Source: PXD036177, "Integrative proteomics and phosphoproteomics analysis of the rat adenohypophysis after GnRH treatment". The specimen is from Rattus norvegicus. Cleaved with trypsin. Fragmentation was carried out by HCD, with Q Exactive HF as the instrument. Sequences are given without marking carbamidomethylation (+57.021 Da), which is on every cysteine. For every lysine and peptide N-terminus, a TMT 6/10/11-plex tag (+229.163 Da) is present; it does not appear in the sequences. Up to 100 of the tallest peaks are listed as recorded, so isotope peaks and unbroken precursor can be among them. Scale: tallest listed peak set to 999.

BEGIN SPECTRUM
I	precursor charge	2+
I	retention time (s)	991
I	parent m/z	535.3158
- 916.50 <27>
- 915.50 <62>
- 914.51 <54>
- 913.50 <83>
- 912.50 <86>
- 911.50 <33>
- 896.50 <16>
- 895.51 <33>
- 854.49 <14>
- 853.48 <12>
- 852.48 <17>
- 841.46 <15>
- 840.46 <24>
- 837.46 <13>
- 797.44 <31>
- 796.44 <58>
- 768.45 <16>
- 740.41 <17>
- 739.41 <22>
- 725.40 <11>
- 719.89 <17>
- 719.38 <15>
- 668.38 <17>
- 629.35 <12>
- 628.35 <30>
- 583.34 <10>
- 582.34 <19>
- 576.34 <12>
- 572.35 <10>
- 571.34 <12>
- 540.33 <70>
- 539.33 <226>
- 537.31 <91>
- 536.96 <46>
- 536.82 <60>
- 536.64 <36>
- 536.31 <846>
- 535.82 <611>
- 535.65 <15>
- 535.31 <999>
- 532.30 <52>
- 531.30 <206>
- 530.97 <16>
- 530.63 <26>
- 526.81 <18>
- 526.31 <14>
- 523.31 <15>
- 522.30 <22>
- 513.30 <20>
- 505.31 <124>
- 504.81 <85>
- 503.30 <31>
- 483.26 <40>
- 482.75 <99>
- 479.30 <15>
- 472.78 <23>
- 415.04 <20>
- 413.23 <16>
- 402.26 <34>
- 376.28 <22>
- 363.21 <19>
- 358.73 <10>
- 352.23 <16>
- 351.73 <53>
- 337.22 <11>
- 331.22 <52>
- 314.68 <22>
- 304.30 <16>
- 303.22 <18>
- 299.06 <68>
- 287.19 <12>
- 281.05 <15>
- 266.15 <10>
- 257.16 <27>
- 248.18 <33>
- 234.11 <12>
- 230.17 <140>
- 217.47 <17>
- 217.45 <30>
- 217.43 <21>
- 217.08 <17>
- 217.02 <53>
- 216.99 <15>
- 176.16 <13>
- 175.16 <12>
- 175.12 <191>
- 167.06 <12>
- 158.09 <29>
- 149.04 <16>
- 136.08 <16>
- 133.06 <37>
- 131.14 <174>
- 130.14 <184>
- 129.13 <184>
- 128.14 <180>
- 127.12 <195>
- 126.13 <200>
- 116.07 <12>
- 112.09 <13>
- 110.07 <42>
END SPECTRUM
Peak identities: 535.31 precursor(2+) | 535.82 precursor(2+) iso1 | 539.33 y5 | 531.30 b3 | 126.13 tag reporter | 127.12 tag reporter | 175.12 y1 | 130.14 tag reporter | 129.13 tag reporter | 128.14 tag reporter | 131.14 tag reporter | 230.17 cleaved tag | 540.33 y5 iso1 | 796.44 b6 | 532.30 b3 iso1 | 331.22 b1 | 402.26 b2 | 895.51 b7 | 503.30 a3 | 797.44 b6 iso1 | 628.35 b4 | 158.09 y1-NH3 | 257.16 y2-NH3 | 522.30 y5-NH3 | 739.41 y7 | 303.22 a1 | 526.81 precursor-NH3(2+) | 740.41 y7 iso1 | 668.38 y6 | 768.45 a6 | 523.31 y5-NH3 iso1 | 526.31 precursor-H2O(2+) | 112.09 imm. R-NH3 | 629.35 b4 iso1 | 725.40 b5 | 266.15 int PPA
Leading candidate: TAEPPAVR
How sure: very high
Share of listed intensity explained: 60%; Bonds covered: 7 of 7; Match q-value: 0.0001; Taxon: Rattus norvegicus; Measured neutral mass: 1068.617 Da; Residues the ladder does not order: none